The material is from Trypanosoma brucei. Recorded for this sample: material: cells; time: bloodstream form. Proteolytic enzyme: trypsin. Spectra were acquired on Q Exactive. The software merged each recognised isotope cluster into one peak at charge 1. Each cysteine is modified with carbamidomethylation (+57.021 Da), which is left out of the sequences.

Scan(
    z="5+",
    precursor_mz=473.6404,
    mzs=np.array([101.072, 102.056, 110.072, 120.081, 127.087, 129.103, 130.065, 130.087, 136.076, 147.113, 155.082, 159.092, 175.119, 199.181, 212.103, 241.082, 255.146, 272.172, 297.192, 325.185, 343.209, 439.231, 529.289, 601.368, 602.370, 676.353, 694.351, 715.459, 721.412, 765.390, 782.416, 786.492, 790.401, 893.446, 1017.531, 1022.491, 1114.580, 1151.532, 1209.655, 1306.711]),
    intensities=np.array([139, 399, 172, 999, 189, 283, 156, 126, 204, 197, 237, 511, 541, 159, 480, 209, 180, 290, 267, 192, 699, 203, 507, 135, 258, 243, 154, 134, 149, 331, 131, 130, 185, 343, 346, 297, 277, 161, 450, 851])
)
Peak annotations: 175.119 [y(1)]; 272.172 [y(2)]; 343.209 [y(3)]; 529.289 [y(4)]; 676.353 [y(5)]; 790.401 [y(6)]; 1017.531 [y(9)]; 1114.580 [y(10)]; 694.351 [b(6)]; 765.390 [b(7)]; 893.446 [b(8)]; 1022.491 [b(9)]; 1151.532 [b(10)]; 255.146 [y(2)-NH3]; 127.087 [PG-CO internal]; 155.082 [PG internal]; 212.103 [PGG internal]; 325.185 [PGGI internal]; 439.231 [PGGIN internal]; 101.072 [immonium Q]; 102.056 [immonium E]; 110.072 [immonium H]; 120.081 [immonium F]; 159.092 [immonium W]
Top hit: KHEVAEAQEEVPGGINFWAPR (confidence 0.99)
Modifications: none | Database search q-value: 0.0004 | Protein match: Aquaglyceroporin (Small solute channel), putative (Tb10.61.2650, Q388I6) | Protein positions: 37-57 | Species: Trypanosoma brucei | Observed mass: 2363.166 Da